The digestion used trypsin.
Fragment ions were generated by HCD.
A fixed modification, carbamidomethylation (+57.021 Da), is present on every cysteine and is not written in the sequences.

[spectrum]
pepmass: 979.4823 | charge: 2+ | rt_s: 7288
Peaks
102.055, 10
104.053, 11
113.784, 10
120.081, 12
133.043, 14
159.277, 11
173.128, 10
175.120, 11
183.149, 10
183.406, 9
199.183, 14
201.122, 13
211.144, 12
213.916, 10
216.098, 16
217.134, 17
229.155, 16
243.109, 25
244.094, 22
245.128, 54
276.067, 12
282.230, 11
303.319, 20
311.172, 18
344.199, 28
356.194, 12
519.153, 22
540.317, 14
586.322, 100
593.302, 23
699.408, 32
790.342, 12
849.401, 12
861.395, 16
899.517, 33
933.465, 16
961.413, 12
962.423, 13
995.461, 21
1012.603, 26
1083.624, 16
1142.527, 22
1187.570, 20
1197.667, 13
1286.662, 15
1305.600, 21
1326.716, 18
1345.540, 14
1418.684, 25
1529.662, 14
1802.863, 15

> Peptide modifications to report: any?
No modification to report.

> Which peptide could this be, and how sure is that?
NECDIENALSLLPNVEK, probability 99%

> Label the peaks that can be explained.
immonium E = 102.06; immonium C(cam) = 133.04; a2 = 216.10; b2 = 244.09; int(PNV) = 311.17; b4 = 519.15; y5 = 586.32; y6 = 699.41; y8 = 899.52; y9 = 1012.60; y10 = 1083.62; y11 = 1197.67; y12 = 1326.72

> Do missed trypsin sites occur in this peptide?
It has none.

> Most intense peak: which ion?
The ion y5 gives the peak at m/z 586.322; it corresponds to the last 5 residues (PNVEK), charge 1+.

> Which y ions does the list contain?
y5, y6, y8, y9, y10, y11 and y12.